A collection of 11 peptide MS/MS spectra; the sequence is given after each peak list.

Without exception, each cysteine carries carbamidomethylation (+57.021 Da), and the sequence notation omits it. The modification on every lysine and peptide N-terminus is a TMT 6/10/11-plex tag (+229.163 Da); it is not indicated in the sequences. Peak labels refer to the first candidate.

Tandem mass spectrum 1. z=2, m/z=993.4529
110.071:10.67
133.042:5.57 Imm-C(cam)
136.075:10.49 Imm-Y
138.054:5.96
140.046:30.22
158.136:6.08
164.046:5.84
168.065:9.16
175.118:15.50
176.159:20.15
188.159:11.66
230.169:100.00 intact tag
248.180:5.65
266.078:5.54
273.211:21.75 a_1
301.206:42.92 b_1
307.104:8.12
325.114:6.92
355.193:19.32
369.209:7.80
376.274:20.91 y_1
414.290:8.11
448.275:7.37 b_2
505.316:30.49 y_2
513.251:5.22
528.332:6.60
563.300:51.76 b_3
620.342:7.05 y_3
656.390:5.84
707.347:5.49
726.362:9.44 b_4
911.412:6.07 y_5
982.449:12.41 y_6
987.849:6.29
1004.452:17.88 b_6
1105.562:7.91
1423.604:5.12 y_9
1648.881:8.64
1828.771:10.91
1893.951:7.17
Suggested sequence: AFDYYDACMDEK
P(correct): 0.99
Modified residues: only the fixed ones; Molecular formula: C82[13C]8H130N16[15N]2O28S2; Order not fixed by the main ion series: Y5-D6, C8-M9

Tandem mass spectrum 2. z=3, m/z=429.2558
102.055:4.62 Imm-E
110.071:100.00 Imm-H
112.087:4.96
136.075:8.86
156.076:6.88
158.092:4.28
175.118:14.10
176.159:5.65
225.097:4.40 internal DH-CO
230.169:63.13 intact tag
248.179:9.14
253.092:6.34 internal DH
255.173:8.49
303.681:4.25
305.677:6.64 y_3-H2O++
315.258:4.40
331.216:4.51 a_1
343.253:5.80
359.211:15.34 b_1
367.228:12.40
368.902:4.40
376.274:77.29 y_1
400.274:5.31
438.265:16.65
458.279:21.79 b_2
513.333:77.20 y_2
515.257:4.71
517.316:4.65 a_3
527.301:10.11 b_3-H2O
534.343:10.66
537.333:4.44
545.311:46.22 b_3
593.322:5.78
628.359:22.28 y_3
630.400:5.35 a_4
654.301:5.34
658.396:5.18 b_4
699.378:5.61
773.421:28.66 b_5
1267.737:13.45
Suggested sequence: EVSIDHK
P(correct): 0.99
Modified residues: only the fixed ones; Molecular formula: C51[13C]8H98N12[15N]2O17; Order not fixed by the main ion series: none

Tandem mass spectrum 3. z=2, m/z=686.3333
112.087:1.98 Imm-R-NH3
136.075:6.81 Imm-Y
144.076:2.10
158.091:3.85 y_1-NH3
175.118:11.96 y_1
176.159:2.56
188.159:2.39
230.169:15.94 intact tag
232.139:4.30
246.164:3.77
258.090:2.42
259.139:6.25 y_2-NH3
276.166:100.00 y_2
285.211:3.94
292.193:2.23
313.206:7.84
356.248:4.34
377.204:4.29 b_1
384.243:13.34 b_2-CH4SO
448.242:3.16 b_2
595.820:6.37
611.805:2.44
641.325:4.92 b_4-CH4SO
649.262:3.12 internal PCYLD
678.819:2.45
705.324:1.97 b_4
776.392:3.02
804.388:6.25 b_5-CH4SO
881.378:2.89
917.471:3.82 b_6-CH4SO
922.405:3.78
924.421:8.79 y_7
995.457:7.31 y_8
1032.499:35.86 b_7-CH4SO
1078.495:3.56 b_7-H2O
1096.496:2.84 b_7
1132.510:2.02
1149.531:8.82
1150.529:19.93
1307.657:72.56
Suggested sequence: M(+15.99)APCYLDTR
P(correct): 0.99
Modified residues: oxidation on M1; Molecular formula: C55[13C]4H95N14[15N]O18S2; Order not fixed by the main ion series: P3-C4, Y5-D7

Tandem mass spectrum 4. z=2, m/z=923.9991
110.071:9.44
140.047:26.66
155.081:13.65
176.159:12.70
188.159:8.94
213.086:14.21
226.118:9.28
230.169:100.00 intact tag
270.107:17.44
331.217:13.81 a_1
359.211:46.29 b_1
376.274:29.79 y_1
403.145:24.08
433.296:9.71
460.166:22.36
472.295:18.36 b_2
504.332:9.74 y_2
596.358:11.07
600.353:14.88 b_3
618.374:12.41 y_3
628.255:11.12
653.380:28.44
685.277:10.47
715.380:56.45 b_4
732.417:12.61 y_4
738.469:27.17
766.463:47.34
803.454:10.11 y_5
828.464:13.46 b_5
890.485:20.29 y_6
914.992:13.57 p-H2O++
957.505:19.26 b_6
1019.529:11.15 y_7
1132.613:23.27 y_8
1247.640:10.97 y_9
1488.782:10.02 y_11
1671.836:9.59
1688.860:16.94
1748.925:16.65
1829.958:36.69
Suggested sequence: ELQDLESANNQK
P(correct): 0.99
Modified residues: only the fixed ones; Molecular formula: C72[13C]8H133N19[15N]2O28; Order not fixed by the main ion series: none

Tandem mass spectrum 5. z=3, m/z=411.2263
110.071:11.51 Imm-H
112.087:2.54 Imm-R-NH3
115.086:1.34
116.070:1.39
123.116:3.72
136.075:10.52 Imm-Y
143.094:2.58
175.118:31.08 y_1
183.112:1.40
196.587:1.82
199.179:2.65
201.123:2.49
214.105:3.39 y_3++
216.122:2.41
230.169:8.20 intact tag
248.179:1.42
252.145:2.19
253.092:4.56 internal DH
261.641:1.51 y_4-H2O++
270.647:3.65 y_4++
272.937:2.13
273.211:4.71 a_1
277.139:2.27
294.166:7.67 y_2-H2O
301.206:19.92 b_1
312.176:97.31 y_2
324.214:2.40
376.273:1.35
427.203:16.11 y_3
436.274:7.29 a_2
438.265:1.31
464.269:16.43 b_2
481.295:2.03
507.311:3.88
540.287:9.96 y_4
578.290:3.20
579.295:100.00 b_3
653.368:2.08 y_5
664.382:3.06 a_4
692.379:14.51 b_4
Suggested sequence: AYDLLDHR
P(correct): 0.99
Modified residues: only the fixed ones; Molecular formula: C52[13C]4H87N14[15N]O16; Order not fixed by the main ion series: none

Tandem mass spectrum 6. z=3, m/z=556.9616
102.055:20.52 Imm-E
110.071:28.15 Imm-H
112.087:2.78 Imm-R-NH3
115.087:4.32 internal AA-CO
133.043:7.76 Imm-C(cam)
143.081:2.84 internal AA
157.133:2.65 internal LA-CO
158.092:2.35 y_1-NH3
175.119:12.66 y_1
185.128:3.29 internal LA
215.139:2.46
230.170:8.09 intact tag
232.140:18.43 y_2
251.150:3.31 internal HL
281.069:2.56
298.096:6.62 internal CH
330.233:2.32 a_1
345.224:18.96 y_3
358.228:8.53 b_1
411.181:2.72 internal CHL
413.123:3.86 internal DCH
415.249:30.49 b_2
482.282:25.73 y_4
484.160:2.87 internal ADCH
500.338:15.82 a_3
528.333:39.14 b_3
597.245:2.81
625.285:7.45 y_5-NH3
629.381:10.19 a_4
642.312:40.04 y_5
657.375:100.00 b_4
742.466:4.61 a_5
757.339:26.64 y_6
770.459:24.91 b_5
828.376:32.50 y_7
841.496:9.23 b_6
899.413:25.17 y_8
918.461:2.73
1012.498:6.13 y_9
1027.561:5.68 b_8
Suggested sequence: QGLELAADCHLGR
P(correct): 0.99
Modified residues: only the fixed ones; Molecular formula: C67[13C]4H118N21[15N]O22S; Order not fixed by the main ion series: none

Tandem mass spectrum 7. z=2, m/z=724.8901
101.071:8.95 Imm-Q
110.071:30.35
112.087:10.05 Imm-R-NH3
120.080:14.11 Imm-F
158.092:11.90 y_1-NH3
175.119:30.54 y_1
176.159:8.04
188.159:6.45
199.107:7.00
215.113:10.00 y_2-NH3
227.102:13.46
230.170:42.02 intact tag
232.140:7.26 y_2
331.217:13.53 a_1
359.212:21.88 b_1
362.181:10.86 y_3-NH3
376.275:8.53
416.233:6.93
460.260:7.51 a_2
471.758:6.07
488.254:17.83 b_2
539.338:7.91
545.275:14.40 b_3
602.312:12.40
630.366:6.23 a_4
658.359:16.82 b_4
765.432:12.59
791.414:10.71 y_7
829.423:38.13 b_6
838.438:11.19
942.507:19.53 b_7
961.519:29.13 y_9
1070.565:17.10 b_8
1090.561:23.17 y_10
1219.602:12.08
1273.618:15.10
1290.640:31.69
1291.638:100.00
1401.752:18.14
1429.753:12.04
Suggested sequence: EEGLGNLQFGR
P(correct): 0.99
Modified residues: only the fixed ones; Molecular formula: C60[13C]4H102N17[15N]O20; Order not fixed by the main ion series: G5-N6

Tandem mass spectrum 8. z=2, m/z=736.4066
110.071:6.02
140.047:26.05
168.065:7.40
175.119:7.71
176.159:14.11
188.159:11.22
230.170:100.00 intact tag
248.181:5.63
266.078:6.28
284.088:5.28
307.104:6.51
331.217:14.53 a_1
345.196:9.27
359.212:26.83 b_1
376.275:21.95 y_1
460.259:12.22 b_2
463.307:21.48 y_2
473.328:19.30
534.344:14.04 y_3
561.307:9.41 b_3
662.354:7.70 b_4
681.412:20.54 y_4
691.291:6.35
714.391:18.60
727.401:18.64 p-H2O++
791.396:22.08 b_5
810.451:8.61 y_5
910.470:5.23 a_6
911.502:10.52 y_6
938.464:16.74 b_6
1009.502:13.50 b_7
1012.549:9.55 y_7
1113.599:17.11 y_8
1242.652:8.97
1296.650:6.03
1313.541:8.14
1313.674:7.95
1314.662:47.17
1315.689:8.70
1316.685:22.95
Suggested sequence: ETTTEFASK
P(correct): 0.99
Modified residues: only the fixed ones; Molecular formula: C59[13C]8H108N12[15N]2O22; Order not fixed by the main ion series: none

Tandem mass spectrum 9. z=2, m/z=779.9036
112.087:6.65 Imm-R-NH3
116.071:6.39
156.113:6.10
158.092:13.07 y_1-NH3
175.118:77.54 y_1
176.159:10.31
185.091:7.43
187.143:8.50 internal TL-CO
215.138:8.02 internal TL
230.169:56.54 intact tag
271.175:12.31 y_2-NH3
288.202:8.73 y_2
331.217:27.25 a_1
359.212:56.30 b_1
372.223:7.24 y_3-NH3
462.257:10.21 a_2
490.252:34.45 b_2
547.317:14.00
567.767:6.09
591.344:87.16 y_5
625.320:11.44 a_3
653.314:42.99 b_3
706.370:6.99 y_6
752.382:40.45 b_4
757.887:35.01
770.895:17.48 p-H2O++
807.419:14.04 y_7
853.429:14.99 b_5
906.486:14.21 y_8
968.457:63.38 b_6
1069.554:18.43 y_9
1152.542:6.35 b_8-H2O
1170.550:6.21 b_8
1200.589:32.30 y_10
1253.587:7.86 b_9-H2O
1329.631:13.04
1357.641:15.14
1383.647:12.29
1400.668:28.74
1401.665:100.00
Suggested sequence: EMYVTDTTTLR
P(correct): 0.99
Modified residues: only the fixed ones; Molecular formula: C64[13C]4H112N15[15N]O23S; Order not fixed by the main ion series: none

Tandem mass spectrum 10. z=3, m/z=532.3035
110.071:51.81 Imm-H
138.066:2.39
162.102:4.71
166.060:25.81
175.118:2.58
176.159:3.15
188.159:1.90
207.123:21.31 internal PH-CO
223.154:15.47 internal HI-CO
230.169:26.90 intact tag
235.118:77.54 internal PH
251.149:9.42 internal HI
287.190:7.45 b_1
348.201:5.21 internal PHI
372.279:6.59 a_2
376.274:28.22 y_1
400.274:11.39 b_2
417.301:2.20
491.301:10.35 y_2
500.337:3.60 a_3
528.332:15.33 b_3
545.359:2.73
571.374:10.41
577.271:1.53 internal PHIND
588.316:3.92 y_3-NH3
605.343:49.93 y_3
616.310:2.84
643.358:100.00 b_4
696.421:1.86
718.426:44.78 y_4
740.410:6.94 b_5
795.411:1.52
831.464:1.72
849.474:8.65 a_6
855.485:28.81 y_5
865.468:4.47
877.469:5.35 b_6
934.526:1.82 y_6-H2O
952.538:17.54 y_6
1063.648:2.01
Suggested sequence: GLQDPHINDK
P(correct): 0.99
Modified residues: only the fixed ones; Molecular formula: C64[13C]8H117N17[15N]2O21; Order not fixed by the main ion series: none

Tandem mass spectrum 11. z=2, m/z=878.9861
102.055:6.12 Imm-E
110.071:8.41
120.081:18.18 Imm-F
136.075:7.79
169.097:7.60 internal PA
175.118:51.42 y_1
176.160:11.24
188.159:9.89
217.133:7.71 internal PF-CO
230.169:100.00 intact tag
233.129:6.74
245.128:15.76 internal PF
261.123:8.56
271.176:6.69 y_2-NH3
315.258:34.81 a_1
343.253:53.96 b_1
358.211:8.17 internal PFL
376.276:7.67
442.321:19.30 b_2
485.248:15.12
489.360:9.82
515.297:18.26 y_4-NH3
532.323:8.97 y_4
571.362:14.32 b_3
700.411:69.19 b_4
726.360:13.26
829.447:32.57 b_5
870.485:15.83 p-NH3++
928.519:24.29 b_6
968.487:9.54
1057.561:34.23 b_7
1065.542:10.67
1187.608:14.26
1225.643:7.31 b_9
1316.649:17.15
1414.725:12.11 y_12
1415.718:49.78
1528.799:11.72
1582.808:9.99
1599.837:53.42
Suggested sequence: IVEEEVEPAPFLR
P(correct): 0.99
Modified residues: only the fixed ones; Molecular formula: C78[13C]4H130N17[15N]O24; Order not fixed by the main ion series: P8-A9, P10-L12

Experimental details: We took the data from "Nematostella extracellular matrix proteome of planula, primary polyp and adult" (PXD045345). The sample originates from Nematostella vectensis. Protein cleavage by trypsin. Data acquired on Q Exactive.